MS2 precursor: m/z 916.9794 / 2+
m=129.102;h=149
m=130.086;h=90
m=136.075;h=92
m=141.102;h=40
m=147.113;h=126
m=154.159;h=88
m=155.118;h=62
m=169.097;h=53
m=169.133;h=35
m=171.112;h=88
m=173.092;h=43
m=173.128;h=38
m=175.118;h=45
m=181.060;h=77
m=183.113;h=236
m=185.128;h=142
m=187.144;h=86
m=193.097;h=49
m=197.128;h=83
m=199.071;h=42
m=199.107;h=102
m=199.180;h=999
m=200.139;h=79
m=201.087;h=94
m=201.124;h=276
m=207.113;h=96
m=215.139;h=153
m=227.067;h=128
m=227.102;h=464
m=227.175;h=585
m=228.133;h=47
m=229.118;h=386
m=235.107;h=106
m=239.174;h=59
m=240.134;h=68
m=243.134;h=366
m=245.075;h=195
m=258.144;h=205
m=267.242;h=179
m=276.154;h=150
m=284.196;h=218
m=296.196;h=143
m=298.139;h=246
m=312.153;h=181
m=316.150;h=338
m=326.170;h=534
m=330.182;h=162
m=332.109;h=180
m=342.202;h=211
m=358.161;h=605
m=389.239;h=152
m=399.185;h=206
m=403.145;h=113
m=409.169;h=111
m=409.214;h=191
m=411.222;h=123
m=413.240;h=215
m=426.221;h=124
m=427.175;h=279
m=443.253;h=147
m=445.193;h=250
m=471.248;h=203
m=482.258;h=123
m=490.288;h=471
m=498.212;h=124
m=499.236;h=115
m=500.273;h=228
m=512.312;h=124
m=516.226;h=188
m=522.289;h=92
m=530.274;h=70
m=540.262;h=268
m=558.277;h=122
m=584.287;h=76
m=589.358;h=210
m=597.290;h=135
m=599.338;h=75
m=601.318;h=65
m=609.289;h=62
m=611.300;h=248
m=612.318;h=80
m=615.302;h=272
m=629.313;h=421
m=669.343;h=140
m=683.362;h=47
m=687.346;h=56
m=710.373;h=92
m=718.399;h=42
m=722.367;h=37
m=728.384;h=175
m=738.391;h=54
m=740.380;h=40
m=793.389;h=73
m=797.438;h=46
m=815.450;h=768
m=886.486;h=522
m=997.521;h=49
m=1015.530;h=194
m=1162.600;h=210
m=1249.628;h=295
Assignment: LLEDLSFEAPEVTLEK
Confidence: 99%
Modifications: none; Formula: C83H133N17O29; Intensity explained: 44%; Cleavages seen: 13 of 15; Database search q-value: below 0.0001; Source protein: ATP-dependent protease ATPase subunit HslU (hslU, A0A0B6ATN7); Organism: Priestia megaterium; Observed mass: 1831.944 Da
Annotated peaks:
mz,ion
147.113,y1
276.154,y2
389.239,y3
490.288,y4
589.358,y5
718.399,y6
815.450,y7
886.486,y8
1015.530,y9
1162.600,y10
1249.628,y11
227.175,b2
471.248,b4
129.102,y1-H2O
130.086,y1-NH3
258.144,y2-H2O
797.438,y7-H2O
997.521,y9-H2O
199.180,a2
443.253,a4
298.139,internal EAP
316.150,internal DLS
326.170,internal PEV
358.161,internal LED
445.193,internal EDLS
669.343,internal PEVTLE

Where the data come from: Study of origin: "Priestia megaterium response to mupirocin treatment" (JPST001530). Origin (species): Priestia megaterium NBRC 15308 = ATCC 14581. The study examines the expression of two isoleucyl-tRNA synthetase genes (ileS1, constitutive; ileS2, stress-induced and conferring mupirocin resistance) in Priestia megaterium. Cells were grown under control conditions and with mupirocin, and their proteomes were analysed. Sample conditions: strain: NBRC 15308 (ATCC 14581). For digestion, trypsin was used. Which instrument? Q Exactive.